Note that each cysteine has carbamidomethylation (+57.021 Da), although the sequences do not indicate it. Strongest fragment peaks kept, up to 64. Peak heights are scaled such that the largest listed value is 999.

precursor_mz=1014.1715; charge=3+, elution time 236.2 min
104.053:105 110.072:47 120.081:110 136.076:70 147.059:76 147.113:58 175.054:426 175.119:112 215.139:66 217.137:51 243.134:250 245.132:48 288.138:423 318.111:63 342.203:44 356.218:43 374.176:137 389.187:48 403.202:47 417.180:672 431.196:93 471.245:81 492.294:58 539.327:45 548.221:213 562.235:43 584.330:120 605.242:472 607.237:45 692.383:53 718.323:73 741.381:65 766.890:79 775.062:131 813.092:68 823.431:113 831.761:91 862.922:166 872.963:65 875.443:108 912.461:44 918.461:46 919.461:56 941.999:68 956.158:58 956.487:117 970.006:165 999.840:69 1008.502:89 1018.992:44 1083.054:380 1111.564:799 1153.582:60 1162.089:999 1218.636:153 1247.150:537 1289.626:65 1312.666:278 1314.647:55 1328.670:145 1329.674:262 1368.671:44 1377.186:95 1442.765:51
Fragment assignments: y1 +R (175.12), y4 +AVF (492.29), y13(2+) (766.89), y14(2+) +L (823.43), y15(2+) +V (872.96), y17(2+) +GH (970.01), y19(2+) +PE (1083.05), y20(2+) +G (1111.56), y21(2+) +T (1162.09), y22(2+) +I (1218.64), y23(2+) +G (1247.15), y24(2+) +M (1312.67), y24(3+) (875.44), y25(2+) +E (1377.19), y25(3+) (918.46), y26(3+) +L (956.16), b1 +[+43.0058]-M (175.05), b2 +L (288.14), b3 +E (417.18), b4 +M (548.22), b5 +G (605.24), b6 +I (718.32), y21-17(2+) (1153.58), y25-17(2+) (1368.67), a1 (147.06), a3 (389.19), int. IT (215.14), int. LE (243.13), int. EMG (318.11), int. LEM (374.18), int. MGIT (403.20), int. LEMG (431.20), imm. M (104.05), imm. H (110.07), imm. F (120.08), y26(3+)+i (956.49)
Rank 1: [+43.0058]-MLEMGITGPEGHVLSRPEELEAEAVFR
ID confidence: very strong
PTMs: carbamylation on the N-terminus
Formula: C131H210N36O43S2
Mass error: +4.4 ppm
Bond coverage: 14 of 26
Protein match: Dihydropyrimidinase-related protein 3 (DPYSL3, Q14195)
Location: 212-238
Taxon: Homo sapiens

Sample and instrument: Species of origin: Homo sapiens. Conditions of this sample: material: cell line; strain: KURAMOCHI. Proteins were proteolysed with trypsin. How were the ions fragmented? By HCD.